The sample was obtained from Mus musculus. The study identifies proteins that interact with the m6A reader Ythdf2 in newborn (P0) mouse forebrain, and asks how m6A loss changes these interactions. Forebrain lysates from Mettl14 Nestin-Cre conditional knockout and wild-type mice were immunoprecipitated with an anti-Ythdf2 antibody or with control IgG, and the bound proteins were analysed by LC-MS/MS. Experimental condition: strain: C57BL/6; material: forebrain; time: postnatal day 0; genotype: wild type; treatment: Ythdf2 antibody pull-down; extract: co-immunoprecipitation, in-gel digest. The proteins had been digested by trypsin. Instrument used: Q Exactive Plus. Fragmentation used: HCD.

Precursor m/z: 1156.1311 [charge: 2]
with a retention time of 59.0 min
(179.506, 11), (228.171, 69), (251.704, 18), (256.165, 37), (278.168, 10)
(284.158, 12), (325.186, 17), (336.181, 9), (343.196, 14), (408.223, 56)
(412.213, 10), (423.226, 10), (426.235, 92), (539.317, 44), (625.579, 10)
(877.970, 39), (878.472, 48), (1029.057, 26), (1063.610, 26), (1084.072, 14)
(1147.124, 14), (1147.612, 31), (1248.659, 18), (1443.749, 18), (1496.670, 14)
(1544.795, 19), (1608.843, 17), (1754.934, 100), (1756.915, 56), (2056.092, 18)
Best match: [Carbamidomethyl]-VVSTLPITHQDWLRGKEFK, tentative, 40%; or something else, tentative, 60%
Neutral mass: 2310.248 Da
What each peak is:
a2	228.171
b2	256.165
b3-H2O	325.186
b3	343.196
y3	423.226
b4-H2O	426.235
b5-H2O	539.317
y14++	877.970
y14++ isotope	878.472
y8	1063.610
precursor-H2O++	1147.124
precursor-NH3++	1147.612
b11	1248.659
y11	1443.749
y12	1544.795
y14	1754.934
y17	2056.092